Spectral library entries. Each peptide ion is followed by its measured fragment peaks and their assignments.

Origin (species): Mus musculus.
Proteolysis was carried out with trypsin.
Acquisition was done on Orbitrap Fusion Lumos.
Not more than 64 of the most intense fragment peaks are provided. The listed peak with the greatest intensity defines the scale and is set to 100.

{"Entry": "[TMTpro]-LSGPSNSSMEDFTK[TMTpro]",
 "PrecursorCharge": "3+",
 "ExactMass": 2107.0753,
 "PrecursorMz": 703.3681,
 "mzs": [104.054, 104.757, 110.072, 120.082, 175.120, 201.581, 202.083, 219.933, 230.172, 244.542, 261.090, 305.216, 376.293, 383.205, 388.294, 390.306, 404.287, 418.301, 421.743, 431.428, 451.322, 465.258, 468.291, 505.332, 517.368, 527.283, 552.369, 562.353, 585.659, 604.364, 699.441, 728.429, 746.440, 747.456, 792.453, 814.459, 860.488, 889.526, 925.508, 1002.606, 1016.539, 1176.759, 1244.761, 1249.762, 1250.767],
 "intensities": [41, 11, 13, 45, 22, 9, 9, 10, 37, 10, 14, 31, 14, 15, 13, 25, 28, 83, 13, 12, 81, 34, 17, 38, 18, 11, 84, 100, 11, 45, 38, 17, 35, 12, 20, 22, 29, 50, 15, 16, 22, 15, 18, 47, 77],
 "label": ["imm M", "", "", "imm F", "", "", "SN internal", "", "", "", "ME internal", "whole tag", "", "", "", "a1+", "", "b1+", "", "", "y1+", "", "", "b2+", "", "", "y2+", "b3+", "", "", "y3+", "b5-H2O+", "b5+", "", "", "y4+", "b6+", "", "", "", "b8-H2O+", "", "", "", ""]}
Estimated confidence: confident, 99%

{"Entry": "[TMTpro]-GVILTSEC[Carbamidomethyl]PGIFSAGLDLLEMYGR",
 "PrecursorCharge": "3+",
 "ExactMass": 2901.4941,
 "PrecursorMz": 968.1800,
 "mzs": [102.056, 116.017, 120.081, 136.077, 143.119, 155.082, 158.094, 171.077, 175.120, 189.088, 199.073, 216.098, 230.172, 232.142, 235.109, 240.172, 268.167, 286.140, 305.214, 315.114, 344.242, 362.237, 378.180, 385.761, 387.239, 394.767, 395.206, 400.203, 420.274, 429.277, 433.313, 451.322, 461.306, 526.245, 546.398, 573.393, 574.391, 598.395, 655.286, 687.475, 711.474, 768.375, 770.513, 788.523, 857.543, 875.560, 881.462, 950.554, 951.553, 976.609, 986.593, 996.479, 1004.599, 1074.611, 1109.576, 1110.573, 1136.634, 1164.635, 1166.598, 1237.630, 1324.670, 1471.736, 1738.921, 1739.901],
 "intensities": [7, 6, 16, 9, 6, 48, 5, 5, 17, 6, 6, 6, 8, 12, 6, 24, 20, 7, 7, 22, 15, 12, 6, 11, 6, 8, 12, 6, 13, 10, 11, 12, 51, 19, 6, 6, 100, 5, 18, 75, 6, 13, 7, 34, 16, 15, 39, 6, 13, 6, 16, 20, 44, 5, 6, 7, 11, 26, 38, 18, 29, 30, 8, 6],
 "label": ["imm E", "", "imm F", "imm Y", "", "PG internal", "y1-NH3+", "TS-H2O internal", "y1+", "TS internal", "", "SAG internal", "", "y2+", "FS internal", "", "PGI internal", "GLD internal", "whole tag", "C[Carbamidomethyl]PG internal", "", "b1+", "y3-NH3+", "", "", "", "y3+", "", "", "", "a2+", "", "b2+", "y4+", "a3+", "", "b3+", "", "y5+", "b4+", "", "y6+", "b5-H2O+", "b5+", "b6-H2O+", "b6+", "y7+", "", "", "a7+", "b7-H2O+", "y8+", "b7+", "", "y9+", "y9+ isotope", "a8+", "b8+", "y10+", "y11+", "y12+", "y13+", "", ""]}
Estimated confidence: confident, 99%